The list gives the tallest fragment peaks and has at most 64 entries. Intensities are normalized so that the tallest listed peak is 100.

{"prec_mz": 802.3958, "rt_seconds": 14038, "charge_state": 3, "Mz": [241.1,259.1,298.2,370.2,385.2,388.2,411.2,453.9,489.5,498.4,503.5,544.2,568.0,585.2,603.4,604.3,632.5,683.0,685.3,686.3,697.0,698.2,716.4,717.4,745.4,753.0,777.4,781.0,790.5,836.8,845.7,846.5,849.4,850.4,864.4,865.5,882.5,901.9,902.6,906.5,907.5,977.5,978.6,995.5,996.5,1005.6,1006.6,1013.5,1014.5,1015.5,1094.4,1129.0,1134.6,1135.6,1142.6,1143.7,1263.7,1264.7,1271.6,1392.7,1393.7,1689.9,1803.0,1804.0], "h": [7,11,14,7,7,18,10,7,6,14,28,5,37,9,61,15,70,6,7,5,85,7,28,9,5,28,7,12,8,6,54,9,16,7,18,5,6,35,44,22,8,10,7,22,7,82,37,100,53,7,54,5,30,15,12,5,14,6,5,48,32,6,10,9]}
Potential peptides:
* [+229.1629]-LIDDYGVEEEPAELPEGTSL - 0.99
Modified residues: a TMT 6/10/11-plex tag on the N-terminus; Precursor error: -3.3 ppm; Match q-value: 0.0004
Interpreted peaks: b6^2 (453.9), y10-18^2 (498.4), b7^2 (503.5), b8^2 (568.0), y6-18 (585.2), y6 (603.4), y6+i (604.3), b9^2 (632.5), b10^2 (697.0), y7 (716.4), y7+i (717.4), b11^2 (745.4), b12^2 (781.0), b13^2 (845.7), b5 (849.4), b5+i (850.4), b14^2 (901.9), b6 (906.5), b6+i (907.5), a7 (977.5), y10-18 (995.5), y10-18+i (996.5), b7 (1005.6), b7+i (1006.6), y10 (1013.5), y10+i (1014.5), b18^2 (1094.4), b8 (1134.6), b8+i (1135.6), y11 (1142.6), y11+i (1143.7), b9 (1263.7), b9+i (1264.7), y12 (1271.6), b10 (1392.7), b10+i (1393.7), b13 (1689.9), b14 (1803.0), b14+i (1804.0)

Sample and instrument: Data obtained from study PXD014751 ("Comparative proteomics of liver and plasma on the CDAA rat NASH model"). The sample analysed here came from Rattus norvegicus. The peptides result from digestion with trypsin. Instrument: Orbitrap Fusion Lumos; fragmentation: CID. MS2 resolution: low (0.5 m/z tolerance).